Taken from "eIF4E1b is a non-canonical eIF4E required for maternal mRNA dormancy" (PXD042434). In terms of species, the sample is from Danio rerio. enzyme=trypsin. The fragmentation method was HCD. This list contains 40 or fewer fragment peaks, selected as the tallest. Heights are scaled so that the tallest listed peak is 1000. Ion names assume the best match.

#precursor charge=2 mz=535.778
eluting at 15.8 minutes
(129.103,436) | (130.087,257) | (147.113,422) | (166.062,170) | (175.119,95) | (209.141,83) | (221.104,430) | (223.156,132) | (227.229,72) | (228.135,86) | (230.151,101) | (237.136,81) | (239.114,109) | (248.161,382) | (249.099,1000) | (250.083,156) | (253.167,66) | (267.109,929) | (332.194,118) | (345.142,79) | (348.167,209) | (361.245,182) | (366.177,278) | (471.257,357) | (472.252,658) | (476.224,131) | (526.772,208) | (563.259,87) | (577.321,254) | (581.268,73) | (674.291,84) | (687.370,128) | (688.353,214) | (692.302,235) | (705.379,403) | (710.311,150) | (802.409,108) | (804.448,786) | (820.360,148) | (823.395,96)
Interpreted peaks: 147.113 (y1 +K) | 248.161 (y2 +T) | 361.245 (y3 +L) | 577.321 (y5 +SE) | 705.379 (y6 +Q) | 804.448 (y7 +V) | 471.257 (y8++ +H) | 267.109 (b2 +EH) | 366.177 (b3 +V) | 581.268 (b5 +QS) | 710.311 (b6 +E) | 823.395 (b7 +L) | 129.103 (y1-H2O) | 130.087 (y1-NH3) | 230.151 (y2-H2O) | 237.136 (y4-NH3++) | 687.370 (y6-H2O) | 688.353 (y6-NH3) | 249.099 (b2-H2O) | 348.167 (b3-H2O) | 476.224 (b4-H2O) | 563.259 (b5-H2O) | 692.302 (b6-H2O) | 239.114 (a2) | 526.772 (precursor-H2O++) | 228.135 (int(VQ)) | 345.142 (int(QSE))
Match: EHVQSELTK
Match confidence: near certain
Modified residues: none; Molecular formula: C45H75N13O17; Calculated mass: 1069.5404 Da; Protein: Dihydroorotate dehydrogenase (quinone), mitochondrial (dhodh, Q5PR57); Protein positions: 163-171; Taxon: Danio rerio; Precursor neutral mass: 1069.541 Da; Order not shown by the fragments: none